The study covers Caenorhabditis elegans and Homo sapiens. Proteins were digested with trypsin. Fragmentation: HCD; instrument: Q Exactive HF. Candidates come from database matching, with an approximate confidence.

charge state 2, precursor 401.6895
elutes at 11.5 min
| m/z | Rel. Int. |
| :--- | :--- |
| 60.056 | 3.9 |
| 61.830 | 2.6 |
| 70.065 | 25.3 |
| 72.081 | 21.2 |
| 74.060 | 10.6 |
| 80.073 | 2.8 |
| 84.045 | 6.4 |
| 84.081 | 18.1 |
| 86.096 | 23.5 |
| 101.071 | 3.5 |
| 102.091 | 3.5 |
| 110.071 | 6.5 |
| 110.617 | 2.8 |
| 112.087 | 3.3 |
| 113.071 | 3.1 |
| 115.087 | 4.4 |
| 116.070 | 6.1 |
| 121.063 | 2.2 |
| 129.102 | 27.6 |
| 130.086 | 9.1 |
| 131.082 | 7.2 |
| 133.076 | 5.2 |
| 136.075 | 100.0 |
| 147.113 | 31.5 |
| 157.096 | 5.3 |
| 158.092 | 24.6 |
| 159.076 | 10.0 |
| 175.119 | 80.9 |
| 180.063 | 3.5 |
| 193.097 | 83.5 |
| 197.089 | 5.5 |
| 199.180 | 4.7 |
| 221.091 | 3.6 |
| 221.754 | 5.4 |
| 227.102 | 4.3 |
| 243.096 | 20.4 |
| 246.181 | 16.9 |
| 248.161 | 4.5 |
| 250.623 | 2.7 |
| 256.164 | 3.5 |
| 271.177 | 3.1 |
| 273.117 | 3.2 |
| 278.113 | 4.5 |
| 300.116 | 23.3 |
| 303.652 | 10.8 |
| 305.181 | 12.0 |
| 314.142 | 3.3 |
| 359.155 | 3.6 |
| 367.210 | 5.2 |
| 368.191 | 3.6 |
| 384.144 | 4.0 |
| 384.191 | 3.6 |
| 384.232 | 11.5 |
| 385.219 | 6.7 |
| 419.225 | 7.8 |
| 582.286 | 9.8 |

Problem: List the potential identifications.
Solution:
#1 GYYNGTK, probability 99%

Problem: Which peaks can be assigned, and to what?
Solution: 136.075 immonium Y, 193.097 a2, 147.113 y1, 129.102 y1-H2O, 84.081 immonium K-NH3, 305.181 y3, 74.060 immonium T, 582.286 y5, 130.086 y1-NH3, 419.225 y4, 248.161 y2, 221.091 b2, 273.117 internal NGT

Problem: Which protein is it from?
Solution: Peptidyl-prolyl cis-trans isomerase-like 1 (PPIL1, Q9Y3C6, Homo sapiens), residues 46 to 52.